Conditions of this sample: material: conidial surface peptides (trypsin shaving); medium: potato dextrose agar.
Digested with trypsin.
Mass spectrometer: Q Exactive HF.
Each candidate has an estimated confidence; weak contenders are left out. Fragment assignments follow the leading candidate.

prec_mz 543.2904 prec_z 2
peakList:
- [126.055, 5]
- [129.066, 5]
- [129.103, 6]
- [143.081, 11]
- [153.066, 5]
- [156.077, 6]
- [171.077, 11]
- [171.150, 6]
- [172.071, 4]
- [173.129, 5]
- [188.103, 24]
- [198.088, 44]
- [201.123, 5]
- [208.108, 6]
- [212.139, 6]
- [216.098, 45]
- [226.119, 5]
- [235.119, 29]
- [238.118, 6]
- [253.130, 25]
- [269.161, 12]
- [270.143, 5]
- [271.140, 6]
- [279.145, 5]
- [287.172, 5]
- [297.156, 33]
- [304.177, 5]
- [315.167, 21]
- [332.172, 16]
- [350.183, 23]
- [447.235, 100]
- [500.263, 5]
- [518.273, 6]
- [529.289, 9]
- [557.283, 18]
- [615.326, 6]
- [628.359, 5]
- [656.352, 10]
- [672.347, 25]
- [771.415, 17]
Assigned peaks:
y2	253.130
y3	350.183
y4	447.235
y5	518.273
y6	615.326
y7	672.347
y8	771.415
b2	216.098
b3	315.167
y2-H2O	235.119
y3-H2O	332.172
b2-H2O	198.088
b3-H2O	297.156
a2	188.103
a3	287.172
internal-TV-CO	173.129
internal-TV	201.123
internal-GPA	226.119
internal-PAPPH	500.263
Putative peptide: NTVVGPAPPHP (high)
Calculated monoisotopic mass: 1084.5665 Da | Share of listed intensity explained: 74% | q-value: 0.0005 | Measured neutral mass: 1084.566 Da | Termini: one end was not made by the enzyme | Residues whose order the peaks leave open: N1-T2, H10-P11